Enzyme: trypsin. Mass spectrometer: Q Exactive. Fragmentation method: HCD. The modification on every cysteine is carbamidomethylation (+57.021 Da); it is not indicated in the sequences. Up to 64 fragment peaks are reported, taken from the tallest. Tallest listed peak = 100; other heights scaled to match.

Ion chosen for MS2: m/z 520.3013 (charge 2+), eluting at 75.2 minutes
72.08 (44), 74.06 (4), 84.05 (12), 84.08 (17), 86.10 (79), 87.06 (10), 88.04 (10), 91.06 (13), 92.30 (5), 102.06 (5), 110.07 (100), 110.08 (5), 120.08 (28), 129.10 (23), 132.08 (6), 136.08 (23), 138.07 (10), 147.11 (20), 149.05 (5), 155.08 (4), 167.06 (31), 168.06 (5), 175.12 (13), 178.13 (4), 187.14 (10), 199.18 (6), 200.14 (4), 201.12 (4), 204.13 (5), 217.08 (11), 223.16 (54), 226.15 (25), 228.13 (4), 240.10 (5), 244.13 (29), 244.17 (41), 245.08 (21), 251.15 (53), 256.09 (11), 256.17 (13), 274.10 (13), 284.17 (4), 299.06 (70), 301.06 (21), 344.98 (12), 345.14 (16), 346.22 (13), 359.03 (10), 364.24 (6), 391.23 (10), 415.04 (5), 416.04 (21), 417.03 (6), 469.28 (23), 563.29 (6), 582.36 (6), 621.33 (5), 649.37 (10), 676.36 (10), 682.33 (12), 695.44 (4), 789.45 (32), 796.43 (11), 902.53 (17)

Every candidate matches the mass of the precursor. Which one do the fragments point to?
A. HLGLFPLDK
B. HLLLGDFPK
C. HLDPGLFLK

Answer: B
b and y ions matched: 4 for A, 11 for B and 4 for C.

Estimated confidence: high, 99%
Marked peaks:
imm(H)	110.07
imm(L/I)	86.10
a_2	223.16
b_2	251.15
y_2	244.17
y_7	789.45
imm(F)	120.08
y_2-H2O	226.15
y_1-H2O	129.10
y_1	147.11
imm(K-NH3)	84.08
y_8	902.53
b_3-H2O	346.22
b_7	796.43
imm(D)	88.04
b_6	649.37
y_3	391.23
y_6	676.36
b_3	364.24
y_5	563.29